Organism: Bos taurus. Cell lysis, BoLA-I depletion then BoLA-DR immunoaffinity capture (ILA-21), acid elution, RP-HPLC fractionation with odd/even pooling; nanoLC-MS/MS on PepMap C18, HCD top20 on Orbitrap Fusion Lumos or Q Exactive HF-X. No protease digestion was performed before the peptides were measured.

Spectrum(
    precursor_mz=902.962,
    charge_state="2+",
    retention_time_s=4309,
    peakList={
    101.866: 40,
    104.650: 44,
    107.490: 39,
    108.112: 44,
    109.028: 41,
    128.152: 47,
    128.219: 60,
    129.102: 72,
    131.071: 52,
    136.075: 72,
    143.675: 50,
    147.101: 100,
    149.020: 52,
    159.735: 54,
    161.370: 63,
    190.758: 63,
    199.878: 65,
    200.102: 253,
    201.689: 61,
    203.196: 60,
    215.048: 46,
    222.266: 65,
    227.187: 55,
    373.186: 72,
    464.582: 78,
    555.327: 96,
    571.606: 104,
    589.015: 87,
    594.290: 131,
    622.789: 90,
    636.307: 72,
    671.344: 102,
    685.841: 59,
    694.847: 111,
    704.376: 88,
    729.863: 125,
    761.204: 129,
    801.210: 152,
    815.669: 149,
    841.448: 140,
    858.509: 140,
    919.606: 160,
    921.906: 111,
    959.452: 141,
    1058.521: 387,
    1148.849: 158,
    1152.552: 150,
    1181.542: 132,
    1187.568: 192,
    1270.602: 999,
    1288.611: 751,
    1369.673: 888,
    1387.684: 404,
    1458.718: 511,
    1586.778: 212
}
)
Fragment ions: 959.452 b8+, 1058.521 b9+ +V, 1187.568 b10+ +E, 594.290 b10++, 1288.611 b11+ +T, 1387.684 b12+ +V, 1458.718 b13+ +A, 729.863 b13++, 1586.778 b14+ +Q, 1270.602 b11-H2O+, 1369.673 b12-H2O+, 200.102 int AQ
Candidate sequences:
- EDLRSWTAVETVAQIS: 90%
Mods: none
Monoisotopic mass: 1803.9003 Da
Share of listed intensity explained: 58%
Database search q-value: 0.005